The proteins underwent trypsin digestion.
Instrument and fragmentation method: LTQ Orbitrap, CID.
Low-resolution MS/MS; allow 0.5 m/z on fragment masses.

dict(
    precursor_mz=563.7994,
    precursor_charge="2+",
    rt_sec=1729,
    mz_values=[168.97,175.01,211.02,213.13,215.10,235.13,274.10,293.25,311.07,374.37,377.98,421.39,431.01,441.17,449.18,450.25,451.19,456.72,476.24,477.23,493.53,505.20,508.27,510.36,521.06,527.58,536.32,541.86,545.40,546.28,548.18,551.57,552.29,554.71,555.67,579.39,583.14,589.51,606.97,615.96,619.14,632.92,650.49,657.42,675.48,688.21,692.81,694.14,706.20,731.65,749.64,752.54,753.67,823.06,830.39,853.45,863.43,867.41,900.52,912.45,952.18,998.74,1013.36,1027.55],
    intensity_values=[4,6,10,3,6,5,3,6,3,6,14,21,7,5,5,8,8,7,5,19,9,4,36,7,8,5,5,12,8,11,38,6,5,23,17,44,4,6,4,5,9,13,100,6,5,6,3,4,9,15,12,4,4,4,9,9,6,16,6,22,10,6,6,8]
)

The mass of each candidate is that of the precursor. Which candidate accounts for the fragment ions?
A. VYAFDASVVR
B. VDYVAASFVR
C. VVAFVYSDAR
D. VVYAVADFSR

(B)

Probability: 99%
Annotation:
650.49: y6
579.39: y5
548.18: b5
508.27: y4
554.71: p-H2O²⁺
912.45: y8
421.39: y3
477.23: b4
377.98: b3
749.64: y7
706.20: b7
853.45: b8
619.14: b6
1027.55: y9
175.01: y1
215.10: b2
688.21: b7-H2O
449.18: a4
274.10: y2